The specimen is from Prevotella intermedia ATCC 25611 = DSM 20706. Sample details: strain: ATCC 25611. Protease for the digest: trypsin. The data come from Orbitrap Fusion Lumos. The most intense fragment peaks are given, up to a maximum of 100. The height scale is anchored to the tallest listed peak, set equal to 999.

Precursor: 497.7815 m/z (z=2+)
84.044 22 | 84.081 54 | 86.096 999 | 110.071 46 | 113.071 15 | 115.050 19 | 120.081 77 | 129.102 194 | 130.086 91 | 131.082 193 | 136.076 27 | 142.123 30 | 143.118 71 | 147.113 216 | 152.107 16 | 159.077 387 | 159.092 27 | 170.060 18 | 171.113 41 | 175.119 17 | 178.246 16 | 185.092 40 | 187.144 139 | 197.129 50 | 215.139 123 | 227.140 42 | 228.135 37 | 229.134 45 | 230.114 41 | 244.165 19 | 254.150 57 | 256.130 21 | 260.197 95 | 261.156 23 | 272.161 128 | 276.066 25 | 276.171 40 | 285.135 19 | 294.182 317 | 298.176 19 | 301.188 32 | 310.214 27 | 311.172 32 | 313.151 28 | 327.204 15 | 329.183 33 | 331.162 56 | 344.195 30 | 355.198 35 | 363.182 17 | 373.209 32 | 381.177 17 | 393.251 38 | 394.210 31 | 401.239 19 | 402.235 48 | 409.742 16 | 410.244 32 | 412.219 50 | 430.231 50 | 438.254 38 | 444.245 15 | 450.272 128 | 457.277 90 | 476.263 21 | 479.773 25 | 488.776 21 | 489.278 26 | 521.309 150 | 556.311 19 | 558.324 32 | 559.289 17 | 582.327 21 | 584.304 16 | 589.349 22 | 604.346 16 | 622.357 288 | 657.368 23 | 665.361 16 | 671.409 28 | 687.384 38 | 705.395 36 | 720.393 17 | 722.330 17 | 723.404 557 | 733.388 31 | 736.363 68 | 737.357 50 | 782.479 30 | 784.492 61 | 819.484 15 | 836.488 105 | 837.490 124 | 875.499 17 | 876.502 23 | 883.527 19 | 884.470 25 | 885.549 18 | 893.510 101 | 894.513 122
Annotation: 84.08 (imm. K-NH3) | 86.10 (imm. L/I) | 120.08 (imm. F) | 129.10 (y1-H2O) | 130.09 (y1-NH3) | 131.08 (a2) | 143.12 (internal GL-CO) | 147.11 (y1) | 159.08 (b2) | 171.11 (internal GL) | 187.14 (internal LT-CO) | 197.13 (internal LT-H2O) | 215.14 (internal LT) | 228.14 (internal AGV) | 230.11 (internal TAG) | 244.17 (a3) | 254.15 (b3-H2O) | 261.16 (y5++) | 272.16 (b3) | 276.17 (y2-H2O) | 294.18 (y2) | 329.18 (internal TAGV) | 331.16 (internal TTAG) | 355.20 (b4-H2O) | 373.21 (b4) | 393.25 (y3) | 409.74 (y8-H2O++) | 438.25 (y9-H2O++) | 450.27 (y4) | 488.78 (precursor-H2O++) | 521.31 (y5) | 584.30 (b7-H2O) | 604.35 (y6-H2O) | 622.36 (y6) | 705.40 (y7-H2O) | 723.40 (y7) | 836.49 (y8) | 875.50 (y9-H2O) | 893.51 (y9)
Plausible peptides:
1) TGLTTAGVFK [99%]
Modifications: none
Calculated monoisotopic mass: 993.5495 Da
Precursor error: -1.1 ppm
Matched intensity: 71%
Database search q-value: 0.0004
Specificity: one end was not made by the enzyme